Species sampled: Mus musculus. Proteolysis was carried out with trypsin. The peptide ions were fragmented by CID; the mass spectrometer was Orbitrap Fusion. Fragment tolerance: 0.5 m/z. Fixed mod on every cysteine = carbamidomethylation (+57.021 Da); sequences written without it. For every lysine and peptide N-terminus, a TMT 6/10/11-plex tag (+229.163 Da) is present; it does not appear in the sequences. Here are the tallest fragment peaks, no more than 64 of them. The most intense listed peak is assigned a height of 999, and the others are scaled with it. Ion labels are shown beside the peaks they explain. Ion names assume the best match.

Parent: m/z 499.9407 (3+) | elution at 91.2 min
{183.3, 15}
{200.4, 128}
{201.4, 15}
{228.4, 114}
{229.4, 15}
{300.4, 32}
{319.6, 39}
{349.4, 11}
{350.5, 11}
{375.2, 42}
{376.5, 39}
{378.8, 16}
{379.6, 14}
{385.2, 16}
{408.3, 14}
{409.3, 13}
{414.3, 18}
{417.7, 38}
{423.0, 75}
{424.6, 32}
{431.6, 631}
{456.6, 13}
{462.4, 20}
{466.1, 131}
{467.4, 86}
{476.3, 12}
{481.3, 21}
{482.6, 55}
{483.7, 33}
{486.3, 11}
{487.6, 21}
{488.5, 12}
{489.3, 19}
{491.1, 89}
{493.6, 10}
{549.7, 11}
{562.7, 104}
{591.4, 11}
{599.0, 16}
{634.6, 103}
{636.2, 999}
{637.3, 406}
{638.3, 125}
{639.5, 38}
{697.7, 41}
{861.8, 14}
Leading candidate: no peptide assigned
Neutral mass: 1496.800 Da